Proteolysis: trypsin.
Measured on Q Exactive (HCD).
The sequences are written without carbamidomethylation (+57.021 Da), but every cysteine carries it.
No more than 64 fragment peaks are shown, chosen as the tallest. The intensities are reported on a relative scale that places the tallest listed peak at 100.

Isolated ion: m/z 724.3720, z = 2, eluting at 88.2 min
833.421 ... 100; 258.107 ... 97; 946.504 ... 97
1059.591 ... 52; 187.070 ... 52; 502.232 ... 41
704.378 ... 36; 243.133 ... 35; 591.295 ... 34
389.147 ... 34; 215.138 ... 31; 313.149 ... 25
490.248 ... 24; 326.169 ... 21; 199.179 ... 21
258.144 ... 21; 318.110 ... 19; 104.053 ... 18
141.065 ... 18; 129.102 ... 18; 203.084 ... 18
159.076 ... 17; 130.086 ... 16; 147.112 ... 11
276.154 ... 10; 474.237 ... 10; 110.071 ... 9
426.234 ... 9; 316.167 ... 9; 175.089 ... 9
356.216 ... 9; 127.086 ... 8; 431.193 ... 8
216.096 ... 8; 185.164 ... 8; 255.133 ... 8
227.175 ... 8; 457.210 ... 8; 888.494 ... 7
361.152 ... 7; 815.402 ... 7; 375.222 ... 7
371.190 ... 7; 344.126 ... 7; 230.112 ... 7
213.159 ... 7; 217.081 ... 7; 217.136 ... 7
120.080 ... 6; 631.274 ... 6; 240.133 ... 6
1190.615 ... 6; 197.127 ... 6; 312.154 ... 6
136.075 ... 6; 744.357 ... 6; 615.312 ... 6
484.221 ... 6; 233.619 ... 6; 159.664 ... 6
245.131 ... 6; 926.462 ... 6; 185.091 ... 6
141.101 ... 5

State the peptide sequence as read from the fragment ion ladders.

The precursor's neutral mass is 1446.729 Da, given m/z 724.3720 and charge 2+.

The y series goes from the C-terminus, and its starting value is water plus a proton (19.018):
y1 147.112: +128.094 = K
y2 276.154: +129.042 = E
y3 375.222: +99.068 = V
y4 490.248: +115.026 = D
y5 591.295: +101.047 = T
y6 704.378: +113.083 = L/I
y7 833.421: +129.043 = E
y8 946.504: +113.083 = L/I
y9 1059.591: +113.087 = L/I
From the last y ion up to MH+: 388.15 = a gap that this step does not resolve

b-ion ladder, read starting at the N-terminus, from a single proton (1.007):
b(n) 187.070: +186.063 = a gap that may be W, or A + D, or E + G (this step gives no order)
b(n) 258.107: +71.037 = A
b(n) 389.147: +131.040 = M
b(n) 502.232: +113.085 = L/I
b(n) 615.312: +113.080 = L/I
b(n) 744.357: +129.045 = E

Partial sequence: <gap 186.063>AMLLELTDVEK. L stands for leucine or isoleucine, which have the same mass.

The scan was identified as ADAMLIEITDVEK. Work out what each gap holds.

AD weighs 186.064, for the gap of 186.063.
The whole peptide comes to 1446.728 Da, against 1446.729 measured.

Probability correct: 99%
Marked peaks: y(7) at 833.421, b(3) at 258.107, y(8) at 946.504, y(9) at 1059.591, b(2) at 187.070, b(5) at 502.232, y(6) at 704.378, int(IE) at 243.133, y(5) at 591.295, b(4) at 389.147, int(IT) at 215.138, y(4) at 490.248, int(LI-CO) at 199.179, y(2)-H2O at 258.144, int(DAM) at 318.110, imm(M) at 104.053, y(1)-H2O at 129.102, int(AM) at 203.084, a(2) at 159.076, y(1)-NH3 at 130.086, y(1) at 147.112, y(2) at 276.154, a(5) at 474.237, int(AML) at 316.167, int(AM-CO) at 175.089, int(LIE) at 356.216, int(DAML) at 431.193, int(LI) at 227.175, a(4) at 361.152, y(3) at 375.222, a(3) at 230.112, int(TD) at 217.081, int(ML-CO) at 217.136, int(IT-H2O) at 197.127, b(7) at 744.357, b(6) at 615.312, b(5)-H2O at 484.221, int(ML) at 245.131